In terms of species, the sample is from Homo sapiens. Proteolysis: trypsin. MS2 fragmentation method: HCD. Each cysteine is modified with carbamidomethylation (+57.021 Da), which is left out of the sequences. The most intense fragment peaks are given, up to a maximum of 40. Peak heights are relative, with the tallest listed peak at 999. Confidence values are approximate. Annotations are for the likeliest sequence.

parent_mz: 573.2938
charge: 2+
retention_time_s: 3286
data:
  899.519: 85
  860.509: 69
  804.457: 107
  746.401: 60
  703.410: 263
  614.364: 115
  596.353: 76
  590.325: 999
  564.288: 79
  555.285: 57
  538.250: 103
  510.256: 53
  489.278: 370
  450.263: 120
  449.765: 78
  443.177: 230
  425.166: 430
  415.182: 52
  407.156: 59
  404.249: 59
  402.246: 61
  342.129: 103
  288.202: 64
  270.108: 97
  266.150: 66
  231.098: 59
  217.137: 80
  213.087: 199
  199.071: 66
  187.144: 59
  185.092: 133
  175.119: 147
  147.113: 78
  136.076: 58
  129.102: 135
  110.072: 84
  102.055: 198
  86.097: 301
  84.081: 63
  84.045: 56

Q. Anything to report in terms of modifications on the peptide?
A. Affirmative: cyclisation to pyroglutamate on the N-terminus.

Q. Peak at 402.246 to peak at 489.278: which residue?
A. The gap comes to 87.032. The residue that fits is serine (S), residue mass 87.032.

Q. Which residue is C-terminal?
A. R, that is, arginine.

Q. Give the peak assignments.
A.
* 175.119 = y1+
* 288.202 = y2+
* 402.246 = y3+
* 489.278 = y4+
* 590.325 = y5+
* 703.410 = y6+
* 804.457 = y7+
* 213.087 = b2+
* 342.129 = b3+
* 443.177 = b4+
* 425.166 = b4-H2O+
* 538.250 = b5-H2O+
* 84.045 = a1+
* 185.092 = a2+
* 415.182 = a4+
* 564.288 = p-H2O++
* 231.098 = internal TE
* 86.097 = L/I immonium
* 102.055 = E immonium

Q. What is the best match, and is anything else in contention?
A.
1. [-17.0265]-QTETLTSNLR [0.99]

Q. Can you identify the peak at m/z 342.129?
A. The peak at m/z 342.129 comes from b3+, that is, the first 3 residues (QTE), charge 1+.

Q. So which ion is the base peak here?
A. At m/z 590.325 the ion is y5+, which denotes the last 5 residues (TSNLR), charge 1+.

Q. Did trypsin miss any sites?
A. There are none.